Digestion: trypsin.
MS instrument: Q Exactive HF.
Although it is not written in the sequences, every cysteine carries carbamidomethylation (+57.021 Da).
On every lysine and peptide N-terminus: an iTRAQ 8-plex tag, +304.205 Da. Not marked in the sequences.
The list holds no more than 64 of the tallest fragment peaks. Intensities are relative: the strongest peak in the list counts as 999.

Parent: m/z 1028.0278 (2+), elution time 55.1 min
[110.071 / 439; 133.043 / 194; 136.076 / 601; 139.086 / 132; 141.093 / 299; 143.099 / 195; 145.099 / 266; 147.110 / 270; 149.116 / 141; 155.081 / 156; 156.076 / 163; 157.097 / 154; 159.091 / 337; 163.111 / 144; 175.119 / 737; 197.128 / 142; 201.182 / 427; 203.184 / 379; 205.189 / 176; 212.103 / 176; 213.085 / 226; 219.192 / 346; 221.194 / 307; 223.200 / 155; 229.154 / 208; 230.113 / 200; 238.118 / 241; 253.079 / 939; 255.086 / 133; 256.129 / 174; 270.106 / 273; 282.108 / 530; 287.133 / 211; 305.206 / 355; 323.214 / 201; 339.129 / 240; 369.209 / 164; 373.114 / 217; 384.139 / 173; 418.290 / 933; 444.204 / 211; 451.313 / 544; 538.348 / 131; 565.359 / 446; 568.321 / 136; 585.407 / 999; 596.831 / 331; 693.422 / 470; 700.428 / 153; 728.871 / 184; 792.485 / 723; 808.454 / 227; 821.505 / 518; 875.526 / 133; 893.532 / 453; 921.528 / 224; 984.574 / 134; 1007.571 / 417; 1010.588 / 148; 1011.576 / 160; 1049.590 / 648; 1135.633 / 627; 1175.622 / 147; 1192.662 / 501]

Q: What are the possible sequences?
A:
- LFQVTNQGPDCVYIP, 99%

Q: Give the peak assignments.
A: 418.290 b1; 792.485 b4; 1135.633 b7; 136.076 Imm-Y; 1192.662 b8; 693.422 b3; 893.532 b5; 565.359 b2; 1007.571 b6; 270.106 int(GPD); 373.114 int(PDC); 229.154 y2; 133.043 Imm-C(cam); 1175.622 b8-NH3; 875.526 b5-H2O